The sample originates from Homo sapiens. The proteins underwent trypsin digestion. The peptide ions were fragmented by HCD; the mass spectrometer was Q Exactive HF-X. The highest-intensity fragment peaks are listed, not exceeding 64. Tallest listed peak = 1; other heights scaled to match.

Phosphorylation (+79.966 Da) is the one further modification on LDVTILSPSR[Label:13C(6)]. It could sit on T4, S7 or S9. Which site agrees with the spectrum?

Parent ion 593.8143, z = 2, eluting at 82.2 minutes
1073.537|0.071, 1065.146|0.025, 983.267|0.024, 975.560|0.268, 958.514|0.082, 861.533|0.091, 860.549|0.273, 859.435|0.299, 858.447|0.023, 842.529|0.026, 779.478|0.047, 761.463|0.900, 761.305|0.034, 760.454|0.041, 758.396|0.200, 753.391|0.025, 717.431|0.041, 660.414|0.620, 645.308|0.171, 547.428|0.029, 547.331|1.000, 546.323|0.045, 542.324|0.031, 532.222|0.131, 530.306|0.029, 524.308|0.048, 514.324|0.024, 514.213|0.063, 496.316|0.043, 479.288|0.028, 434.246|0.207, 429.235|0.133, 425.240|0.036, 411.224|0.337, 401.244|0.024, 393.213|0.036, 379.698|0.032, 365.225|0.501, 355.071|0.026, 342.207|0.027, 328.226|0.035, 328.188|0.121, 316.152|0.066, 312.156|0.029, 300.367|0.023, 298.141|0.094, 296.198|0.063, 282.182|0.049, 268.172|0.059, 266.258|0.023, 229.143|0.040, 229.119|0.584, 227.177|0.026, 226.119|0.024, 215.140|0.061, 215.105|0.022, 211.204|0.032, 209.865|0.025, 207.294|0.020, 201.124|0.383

S7 is the site: LDVTILS[Phospho]PSR[Label:13C(6)]. Checked against y2 at 268.172 and y3 at 365.225: S7 fits, no fit for S9. b4 at 429.235, y5 at 645.308 and y6 at 758.396 can be explained by S7 but not by T4.

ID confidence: near certain, 99%
Explained peaks:
268.172: y2
365.225: y3
532.222: y4
645.308: y5
758.396: y6
379.698: y6++
859.435: y7
958.514: y8
1073.537: y9
229.119: b2
328.188: b3
429.235: b4
542.324: b5
434.246: y4-H3PO4
514.213: y4-H2O
547.331: y5-H3PO4
660.414: y6-H3PO4
761.463: y7-H3PO4
975.560: y9-H3PO4
411.224: b4-H2O
524.308: b5-H2O
201.124: a2
514.324: a5
215.105: internal-DV
215.140: internal-TI
227.177: internal-IL
298.141: internal-DVT-H2O
316.152: internal-DVT
328.226: internal-TIL